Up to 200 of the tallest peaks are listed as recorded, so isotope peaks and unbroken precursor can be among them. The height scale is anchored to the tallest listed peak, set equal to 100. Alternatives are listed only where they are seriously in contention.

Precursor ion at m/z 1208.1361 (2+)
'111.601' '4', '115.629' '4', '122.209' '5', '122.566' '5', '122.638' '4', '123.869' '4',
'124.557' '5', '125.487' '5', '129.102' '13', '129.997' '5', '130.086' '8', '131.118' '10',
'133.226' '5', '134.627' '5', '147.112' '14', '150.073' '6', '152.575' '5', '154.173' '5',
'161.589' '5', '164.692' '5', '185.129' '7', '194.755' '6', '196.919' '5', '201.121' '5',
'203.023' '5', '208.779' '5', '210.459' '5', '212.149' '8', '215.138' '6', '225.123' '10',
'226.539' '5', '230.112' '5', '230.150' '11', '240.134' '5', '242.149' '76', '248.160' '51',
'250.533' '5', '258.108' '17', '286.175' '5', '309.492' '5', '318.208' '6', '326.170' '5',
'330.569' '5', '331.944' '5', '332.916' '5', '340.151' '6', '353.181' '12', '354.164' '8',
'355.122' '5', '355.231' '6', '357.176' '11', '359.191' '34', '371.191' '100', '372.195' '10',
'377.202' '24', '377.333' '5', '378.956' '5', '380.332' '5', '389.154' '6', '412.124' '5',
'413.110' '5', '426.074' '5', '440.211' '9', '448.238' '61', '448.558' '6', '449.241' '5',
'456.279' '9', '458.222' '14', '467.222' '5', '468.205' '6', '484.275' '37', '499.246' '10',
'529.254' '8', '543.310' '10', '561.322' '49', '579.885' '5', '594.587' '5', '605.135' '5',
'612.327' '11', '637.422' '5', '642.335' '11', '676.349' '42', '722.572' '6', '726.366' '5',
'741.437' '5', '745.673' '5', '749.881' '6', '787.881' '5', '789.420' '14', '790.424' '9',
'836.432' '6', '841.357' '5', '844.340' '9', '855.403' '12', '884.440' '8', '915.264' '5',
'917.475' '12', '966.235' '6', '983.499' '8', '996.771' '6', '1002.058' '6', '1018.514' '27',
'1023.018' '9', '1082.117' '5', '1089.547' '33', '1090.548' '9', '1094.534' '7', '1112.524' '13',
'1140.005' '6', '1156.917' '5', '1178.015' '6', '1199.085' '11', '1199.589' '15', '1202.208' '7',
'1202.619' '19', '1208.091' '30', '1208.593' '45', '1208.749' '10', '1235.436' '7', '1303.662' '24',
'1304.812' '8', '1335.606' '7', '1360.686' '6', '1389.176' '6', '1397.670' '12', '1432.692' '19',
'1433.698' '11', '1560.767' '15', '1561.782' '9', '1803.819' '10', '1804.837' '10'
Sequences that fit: {"IQELQNEKETLATQLDLAETK": "very strong, 99%"}
Elemental formula: C103H175N27O39
Mass error: +1.5 ppm
Protein match: Rho-associated protein kinase 1 (ROCK1, Q13464)
Protein's organism: Homo sapiens
Precursor neutral mass: 2414.258 Da
Fragment assignments: 129.10 = y1-H2O, 130.09 = y1-NH3, 147.11 = y1, 185.13 = int(LA), 215.14 = int(TL), 225.12 = b2-NH3, 230.11 = int(TQ), 230.15 = y2-H2O, 242.15 = b2, 248.16 = y2, 258.11 = int(QE), 286.18 = int(TLA), 353.18 = b3-H2O, 354.16 = b3-NH3, 357.18 = int(QLD), 359.19 = y3-H2O, 371.19 = b3, 372.20 = b3 isotope, 377.20 = y3, 448.24 = y4, 449.24 = y4 isotope, 456.28 = a4, 458.22 = int(TQLD), 484.28 = b4, 499.25 = int(QELQ), 543.31 = y5-H2O, 561.32 = y5, 612.33 = b5, 676.35 = y6, 726.37 = b6, 749.88 = b13²⁺, 836.43 = y15-H2O²⁺, 983.50 = b8, 1094.53 = b9-H2O

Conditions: Organism of origin: Homo sapiens. Conditions of this sample: clinical group: histologically normal; time: adult; material: CD8+ T cells; extract: basic reversed-phase peptide fractionation; method: basic reversed-phase fractionation, LTQ Orbitrap Elite; fraction: 07. Digestion: trypsin. Fragmentation type: HCD.